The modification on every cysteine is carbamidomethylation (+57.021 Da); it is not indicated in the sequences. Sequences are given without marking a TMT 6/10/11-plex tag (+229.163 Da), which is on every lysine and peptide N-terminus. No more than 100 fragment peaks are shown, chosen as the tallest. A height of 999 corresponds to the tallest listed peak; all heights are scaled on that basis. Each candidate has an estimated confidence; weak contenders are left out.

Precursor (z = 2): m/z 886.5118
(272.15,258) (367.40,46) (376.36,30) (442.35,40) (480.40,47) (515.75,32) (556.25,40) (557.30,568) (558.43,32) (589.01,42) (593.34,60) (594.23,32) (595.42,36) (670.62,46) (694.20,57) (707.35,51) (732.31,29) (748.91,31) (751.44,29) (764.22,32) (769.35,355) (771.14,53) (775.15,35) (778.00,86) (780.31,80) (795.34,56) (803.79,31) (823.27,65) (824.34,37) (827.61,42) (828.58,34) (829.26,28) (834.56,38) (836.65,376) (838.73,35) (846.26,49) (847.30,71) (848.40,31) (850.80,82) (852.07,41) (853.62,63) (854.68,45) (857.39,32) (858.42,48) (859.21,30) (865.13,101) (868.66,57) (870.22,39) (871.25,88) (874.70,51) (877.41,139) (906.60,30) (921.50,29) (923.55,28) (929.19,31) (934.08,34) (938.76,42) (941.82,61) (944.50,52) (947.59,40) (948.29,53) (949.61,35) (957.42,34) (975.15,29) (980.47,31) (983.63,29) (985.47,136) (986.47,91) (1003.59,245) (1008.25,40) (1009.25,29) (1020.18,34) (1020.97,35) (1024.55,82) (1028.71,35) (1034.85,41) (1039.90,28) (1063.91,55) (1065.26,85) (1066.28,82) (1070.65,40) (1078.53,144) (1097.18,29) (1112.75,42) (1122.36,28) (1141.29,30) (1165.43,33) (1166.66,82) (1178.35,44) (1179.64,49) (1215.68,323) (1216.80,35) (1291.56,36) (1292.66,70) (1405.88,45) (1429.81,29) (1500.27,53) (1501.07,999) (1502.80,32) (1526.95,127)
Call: LVDPDIPVPPIDPR [highly likely, 90%]
Molecular formula: C79[13C]4H135N18[15N]O23
Bonds covered: 6 of 13
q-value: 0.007
Organism: Mus musculus
Residues whose order the peaks leave open: P4-D5, I6-V8, P9-D12, P13-R14
Annotated peaks:
* 272.15 = y2
* 442.35 = b2
* 557.30 = b3
* 558.43 = b3 isotope
* 751.44 = b5-H2O
* 769.35 = b5
* 877.41 = prec-H2O++
* 985.47 = y9-H2O
* 986.47 = y9-H2O isotope
* 1003.59 = y9
* 1078.53 = b8
* 1215.68 = y11
* 1216.80 = y11 isotope
* 1429.81 = y13

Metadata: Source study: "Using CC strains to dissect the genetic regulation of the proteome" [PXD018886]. Species sampled: Mus musculus. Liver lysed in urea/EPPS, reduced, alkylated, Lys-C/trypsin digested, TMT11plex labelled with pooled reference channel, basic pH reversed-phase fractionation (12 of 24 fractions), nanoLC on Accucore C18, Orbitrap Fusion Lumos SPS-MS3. Proteolysis: trypsin. Run on Orbitrap Fusion Lumos, fragmented with CID. Expect fragment mass errors of up to 0.5 m/z.